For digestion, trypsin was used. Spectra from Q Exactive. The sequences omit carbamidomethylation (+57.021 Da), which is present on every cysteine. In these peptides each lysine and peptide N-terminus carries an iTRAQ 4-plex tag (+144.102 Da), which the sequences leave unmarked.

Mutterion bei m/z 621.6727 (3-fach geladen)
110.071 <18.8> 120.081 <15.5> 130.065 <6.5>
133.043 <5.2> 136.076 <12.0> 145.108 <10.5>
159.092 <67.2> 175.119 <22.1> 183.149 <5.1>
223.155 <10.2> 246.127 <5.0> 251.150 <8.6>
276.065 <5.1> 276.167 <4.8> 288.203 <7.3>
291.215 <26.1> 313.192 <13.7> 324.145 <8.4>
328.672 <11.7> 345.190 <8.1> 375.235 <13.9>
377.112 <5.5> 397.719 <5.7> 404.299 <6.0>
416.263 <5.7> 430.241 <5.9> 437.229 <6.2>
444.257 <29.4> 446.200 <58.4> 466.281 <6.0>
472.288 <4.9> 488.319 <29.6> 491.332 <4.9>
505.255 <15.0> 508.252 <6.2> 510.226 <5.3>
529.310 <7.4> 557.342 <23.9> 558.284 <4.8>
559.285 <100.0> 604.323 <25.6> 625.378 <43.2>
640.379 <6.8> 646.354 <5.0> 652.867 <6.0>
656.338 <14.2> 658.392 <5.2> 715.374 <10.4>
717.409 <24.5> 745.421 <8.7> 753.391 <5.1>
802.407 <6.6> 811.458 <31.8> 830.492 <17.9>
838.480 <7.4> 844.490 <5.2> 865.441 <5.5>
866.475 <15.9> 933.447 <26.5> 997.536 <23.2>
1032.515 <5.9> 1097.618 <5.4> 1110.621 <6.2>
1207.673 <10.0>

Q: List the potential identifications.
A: EGDLPPLWWHIVTR
Posterior probability: 0.99
Alternatives: none in contention

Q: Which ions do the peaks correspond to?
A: imm H = 110.07, intact tag = 145.11, imm W = 159.09, y1 = 175.12, internal-HI-CO = 223.16, internal-HI = 251.15, y2 = 276.17, y5^2 = 313.19, internal-WH = 324.15, y3 = 375.24, y6-NH3^2 = 397.72, internal-WHI = 437.23, b3 = 446.20, y4 = 488.32, internal-WWH = 510.23, b4 = 559.29, y5 = 625.38, y10^2 = 652.87, b5 = 656.34, b6 = 753.39, y6 = 811.46, a7 = 838.48, b7 = 866.48, y7 = 997.54, y8 = 1110.62, y9 = 1207.67

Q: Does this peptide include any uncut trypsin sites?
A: None.

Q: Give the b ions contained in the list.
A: b3, b4, b5, b6 and b7.